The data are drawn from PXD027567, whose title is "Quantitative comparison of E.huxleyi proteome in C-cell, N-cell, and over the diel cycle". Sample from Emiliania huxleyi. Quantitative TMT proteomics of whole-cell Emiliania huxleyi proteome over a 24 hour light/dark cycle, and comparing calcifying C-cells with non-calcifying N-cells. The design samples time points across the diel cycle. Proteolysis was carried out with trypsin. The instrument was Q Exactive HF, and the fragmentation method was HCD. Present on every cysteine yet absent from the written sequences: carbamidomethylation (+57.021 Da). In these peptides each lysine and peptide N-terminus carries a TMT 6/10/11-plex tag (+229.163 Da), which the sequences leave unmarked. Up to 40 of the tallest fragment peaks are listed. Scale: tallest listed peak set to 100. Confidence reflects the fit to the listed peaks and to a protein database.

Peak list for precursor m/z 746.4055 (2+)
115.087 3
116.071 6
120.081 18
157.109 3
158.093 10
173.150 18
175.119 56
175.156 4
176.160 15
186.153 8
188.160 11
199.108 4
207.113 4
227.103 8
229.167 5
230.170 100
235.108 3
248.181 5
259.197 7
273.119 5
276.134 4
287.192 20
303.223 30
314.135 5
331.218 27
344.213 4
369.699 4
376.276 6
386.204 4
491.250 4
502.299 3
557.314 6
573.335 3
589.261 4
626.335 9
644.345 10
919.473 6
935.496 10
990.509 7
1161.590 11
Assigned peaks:
y1 175.119
y4 502.299
y5 573.335
y8 935.496
y10 1161.590
b1 331.218
b3 557.314
b4 644.345
b6 919.473
b7 990.509
y1-H2O 157.109
y1-NH3 158.093
y2-NH3 273.119
y3-NH3 386.204
b4-H2O 626.335
a1 303.223
int(PE-CO) 199.108
int(SF-CO) 207.113
int(PE) 227.103
int(SF) 235.108
int(FQ) 276.134
int(PES) 314.135
int(PESFQ) 589.261
imm. F 120.081
tag ion 230.170
Likeliest peptide: TPESFQAVLDR [confident, 99%]
Error: +2.2 ppm; Bonds covered: 6 of 10; Protein: 2-dehydro-3-deoxyphosphogluconate aldolase (EMIHUDRAFT_435466, R1ELP3); Organism: Emiliania huxleyi; Observed mass: 1490.796 Da